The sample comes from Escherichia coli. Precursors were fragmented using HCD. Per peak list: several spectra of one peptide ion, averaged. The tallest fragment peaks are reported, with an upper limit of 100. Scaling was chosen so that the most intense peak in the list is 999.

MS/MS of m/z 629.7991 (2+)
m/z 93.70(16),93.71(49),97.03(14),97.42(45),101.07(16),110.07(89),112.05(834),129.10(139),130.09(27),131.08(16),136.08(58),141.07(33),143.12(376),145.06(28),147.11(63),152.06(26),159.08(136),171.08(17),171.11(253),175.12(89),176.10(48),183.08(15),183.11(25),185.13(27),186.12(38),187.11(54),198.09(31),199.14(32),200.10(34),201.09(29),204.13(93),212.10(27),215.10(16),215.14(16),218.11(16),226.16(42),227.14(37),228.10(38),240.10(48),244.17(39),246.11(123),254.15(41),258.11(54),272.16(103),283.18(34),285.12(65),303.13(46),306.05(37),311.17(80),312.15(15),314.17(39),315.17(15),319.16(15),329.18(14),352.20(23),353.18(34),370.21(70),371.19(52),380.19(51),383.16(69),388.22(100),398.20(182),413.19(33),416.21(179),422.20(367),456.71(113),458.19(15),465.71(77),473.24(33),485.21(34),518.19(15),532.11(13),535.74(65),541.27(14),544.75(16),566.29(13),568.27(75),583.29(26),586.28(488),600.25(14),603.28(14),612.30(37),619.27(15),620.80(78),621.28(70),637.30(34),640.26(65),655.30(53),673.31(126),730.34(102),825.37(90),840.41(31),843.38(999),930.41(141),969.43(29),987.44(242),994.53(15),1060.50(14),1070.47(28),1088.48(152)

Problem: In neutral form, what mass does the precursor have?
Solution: The calculation (m/z − 1.00728) × 2 returns 1257.584 Da.

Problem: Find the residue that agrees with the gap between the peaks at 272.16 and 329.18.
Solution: Observed 57.02, residue mass 57.02, matched to glycine (G).

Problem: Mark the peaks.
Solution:
147.11  y1
204.13  y2
319.16  y3
473.24  y5
422.20  y9^2
930.41  y10
465.71  y10^2
987.44  y11
1088.48  y12
544.75  y12^2
171.11  b2
272.16  b3
329.18  b4
416.21  b5
843.38  b10
129.10  y1-18
130.09  y1-17
186.12  y2-18
187.11  y2-17
413.19  y9-18^2
456.71  y10-18^2
969.43  y11-18
485.21  y11-18^2
1070.47  y12-18
535.74  y12-18^2
254.15  b3-18
311.17  b4-18
398.20  b5-18
825.37  b10-18
143.12  a2
244.17  a3
388.22  a5
620.80  precursor-18^2
621.28  precursor-17^2
131.08  int(TG-28)
141.07  int(TG-18)
145.06  int(GS)
159.08  int(TG)
215.14  int(LT)
228.10  int(TGS-18)
246.11  int(TGS)

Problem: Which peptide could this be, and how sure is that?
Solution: GLTGSPGSP[Dioxidation]GPDGK [0.99]

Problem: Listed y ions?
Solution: y1, y2, y3, y5, y9, y10, y11 and y12.